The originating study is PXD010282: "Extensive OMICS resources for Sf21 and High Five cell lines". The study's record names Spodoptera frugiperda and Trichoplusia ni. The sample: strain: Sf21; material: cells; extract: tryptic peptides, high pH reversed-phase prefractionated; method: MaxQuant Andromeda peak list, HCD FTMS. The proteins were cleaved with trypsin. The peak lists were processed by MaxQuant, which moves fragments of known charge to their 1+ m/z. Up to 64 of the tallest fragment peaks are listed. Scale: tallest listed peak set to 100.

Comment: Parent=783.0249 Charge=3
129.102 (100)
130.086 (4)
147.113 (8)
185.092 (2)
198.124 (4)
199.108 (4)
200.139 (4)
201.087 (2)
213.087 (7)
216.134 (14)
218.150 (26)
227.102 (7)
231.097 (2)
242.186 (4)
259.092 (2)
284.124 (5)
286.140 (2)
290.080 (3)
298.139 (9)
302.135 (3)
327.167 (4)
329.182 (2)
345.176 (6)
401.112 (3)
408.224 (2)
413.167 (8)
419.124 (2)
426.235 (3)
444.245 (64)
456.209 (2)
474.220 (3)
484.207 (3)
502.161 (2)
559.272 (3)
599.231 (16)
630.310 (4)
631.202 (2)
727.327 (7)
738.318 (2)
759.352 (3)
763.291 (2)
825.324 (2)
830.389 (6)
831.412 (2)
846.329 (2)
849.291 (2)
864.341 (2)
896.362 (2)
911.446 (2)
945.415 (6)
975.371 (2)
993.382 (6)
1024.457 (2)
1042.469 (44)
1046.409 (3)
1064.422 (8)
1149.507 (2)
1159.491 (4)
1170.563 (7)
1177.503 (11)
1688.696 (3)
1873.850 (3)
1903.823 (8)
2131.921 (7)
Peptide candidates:
1. SKEEC(cam)ETEALKPDAEADPEAK (confidence 99%)
Mods: carbamidomethylation on C5; Calculated mass: 2346.0533 Da; Error: -0.2 ppm; Matched intensity: 94%; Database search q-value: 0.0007; Observed mass: 2346.053 Da; Order not shown by the fragments: S1-K2, C5-E6, P18-E19
Identified fragments:
y1-H2O: 129.10
y4: 444.25
y10: 1042.47
y2: 218.15
internal PDAEAD: 599.23
b2: 216.13
b10: 1177.50
internal PEA: 298.14
b9: 1064.42
b17: 1903.82
y1: 147.11
internal PDAE: 413.17
internal PE: 227.10
internal PD: 213.09
y11: 1170.56
y19: 2131.92
b3: 345.18
y9: 945.42
y8: 830.39
b8: 993.38
internal PDA: 284.12
b2-NH3: 199.11
y1-NH3: 130.09
y6: 630.31
b3-H2O: 327.17
b2-H2O: 198.12
y2-H2O: 200.14
b10-H2O: 1159.49
internal LK: 242.19
internal TEA: 302.14
internal EC(cam): 290.08
y4-H2O: 426.24
internal PDAEA: 484.21
y5: 559.27
b9-H2O: 1046.41
y17: 1873.85
y7: 759.35
internal EEC(cam)-H2O: 401.11
b4: 474.22
internal EE: 259.09
b6: 763.29
internal ET: 231.10
internal EA: 201.09
internal PD-CO: 185.09
a10: 1149.51
b4-H2O: 456.21
internal EEC(cam): 419.12
y3-H2O: 329.18
b7: 864.34
b8-H2O: 975.37
y10-H2O: 1024.46
b7-H2O: 846.33